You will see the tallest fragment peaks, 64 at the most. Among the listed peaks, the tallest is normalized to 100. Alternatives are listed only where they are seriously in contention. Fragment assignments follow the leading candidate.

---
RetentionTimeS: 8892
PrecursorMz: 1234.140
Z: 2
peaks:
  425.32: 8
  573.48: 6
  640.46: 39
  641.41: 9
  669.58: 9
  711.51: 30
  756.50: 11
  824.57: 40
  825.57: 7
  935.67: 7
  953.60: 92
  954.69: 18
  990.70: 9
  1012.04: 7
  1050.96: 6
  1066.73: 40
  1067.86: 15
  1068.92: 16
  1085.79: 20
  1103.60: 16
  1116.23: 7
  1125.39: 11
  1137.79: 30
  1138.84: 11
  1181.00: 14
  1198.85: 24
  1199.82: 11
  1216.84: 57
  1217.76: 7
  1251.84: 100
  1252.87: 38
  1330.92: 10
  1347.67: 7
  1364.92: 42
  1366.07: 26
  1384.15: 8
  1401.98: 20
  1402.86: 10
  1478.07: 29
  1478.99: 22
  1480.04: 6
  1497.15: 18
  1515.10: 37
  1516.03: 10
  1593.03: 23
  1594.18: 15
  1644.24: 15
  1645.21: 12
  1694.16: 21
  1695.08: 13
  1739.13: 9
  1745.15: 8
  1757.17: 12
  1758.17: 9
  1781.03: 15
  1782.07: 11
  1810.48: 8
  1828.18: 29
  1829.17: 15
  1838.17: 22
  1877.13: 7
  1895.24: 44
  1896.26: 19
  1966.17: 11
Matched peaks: y3 +YDK 425.32; y5 +SQ 640.46; y6 +A 711.51; y7 +L 824.57; y8 +E 953.60; y9 +I 1066.73; y10 +A 1137.79; y11 +N 1251.84; y12 +I 1364.92; y13 +L 1478.07; y14 +D 1593.03; y15 +T 1694.16; y16 +S 1781.03; y17 +G 1838.17; y18 +G 1895.24; y19 +A 1966.17; y20++ +G 1012.04; y21++ +L 1068.92; y22++ +L 1125.39; b6 573.48; b11 990.70; b13 +LI 1216.84; b14 +N 1330.92; b15 +A 1401.98; b16 +I 1515.10; b18 +EL 1757.17; b19 +A 1828.18; y8-H2O 935.67; y18-H2O 1877.13; y22-H2O++ 1116.23; b8-H2O 669.58; b9-H2O 756.50; b12-H2O 1085.79; b18-H2O 1739.13; b13-H2O or y23++ 1198.85; y5 iso1 641.41; y7 iso1 825.57; y8 iso1 954.69; y9 iso1 1067.86; y10 iso1 1138.84; b13 iso1 1217.76; y11 iso1 1252.87; y12 iso1 1366.07; b15 iso1 1402.86; y13 iso1 1478.99; b16 iso1 1516.03; y14 iso1 1594.18; y15 iso1 1695.08; b18 iso1 1758.17; y16 iso1 1782.07; b19 iso1 1829.17; y18 iso1 1896.26
Match: AFLLGAGGSTDLINAIELASQYDK, probability 0.99
Modified residues: none; Molecular formula: C110H175N27O37; Monoisotopic mass: 2466.2642 Da; Intensity explained: 90%; Bond coverage: 19 of 23; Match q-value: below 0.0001; Source protein: Protein DltD (dltD, A0A0H3K6Z5); Taxon: Staphylococcus aureus

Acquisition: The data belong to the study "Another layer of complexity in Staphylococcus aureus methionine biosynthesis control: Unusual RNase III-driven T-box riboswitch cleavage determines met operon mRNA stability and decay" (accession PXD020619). Taxonomy: Staphylococcus aureus subsp. aureus str. Newman. The sample: strain: Newman; material: cells; medium: chemically defined medium without methionine; treatment: methionine addition after methionine deprivation; dose: 10 mM methionine; time: 60 min after methionine addition; method: Orbitrap Elite, label-free. The protease here was trypsin. Fragmentation technique: CID. The fragment scans are low resolution (about ±0.5 m/z).